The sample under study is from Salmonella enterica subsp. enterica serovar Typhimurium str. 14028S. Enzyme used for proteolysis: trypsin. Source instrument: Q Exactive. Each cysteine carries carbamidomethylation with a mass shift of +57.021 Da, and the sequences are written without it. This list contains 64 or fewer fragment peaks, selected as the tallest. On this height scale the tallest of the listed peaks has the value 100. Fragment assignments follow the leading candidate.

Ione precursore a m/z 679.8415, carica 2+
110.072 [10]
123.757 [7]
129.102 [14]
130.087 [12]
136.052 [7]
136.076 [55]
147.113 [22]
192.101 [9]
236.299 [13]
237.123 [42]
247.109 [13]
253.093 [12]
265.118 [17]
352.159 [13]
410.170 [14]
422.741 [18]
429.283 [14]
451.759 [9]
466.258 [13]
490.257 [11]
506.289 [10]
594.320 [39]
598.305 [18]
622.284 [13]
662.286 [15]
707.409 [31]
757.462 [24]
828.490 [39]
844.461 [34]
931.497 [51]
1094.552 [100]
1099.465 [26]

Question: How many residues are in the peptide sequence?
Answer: The peptide is 11 residues long.

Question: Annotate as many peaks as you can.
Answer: {"immonium H": 110.072, "y1-H2O": 129.102, "y1-NH3": 130.087, "immonium Y": 136.076, "y1": 147.113, "a2": 237.123, "b2-H2O": 247.109, "b2": 265.118, "b3-H2O": 410.170, "y7^2": 422.741, "y8^2": 466.258, "y5": 594.320, "y10^2": 598.305, "y6": 707.409, "y7": 844.461, "y8": 931.497, "y9": 1094.552, "b9": 1099.465}

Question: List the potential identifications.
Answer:
1. YTYSHLGYNLK (confidence 99%)

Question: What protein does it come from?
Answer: Lipopolysaccharide biosynthesis protein RfbH (rfbH, P26398, Salmonella typhimurium), residues 280 to 290 (other genes whose proteins hold it: 5).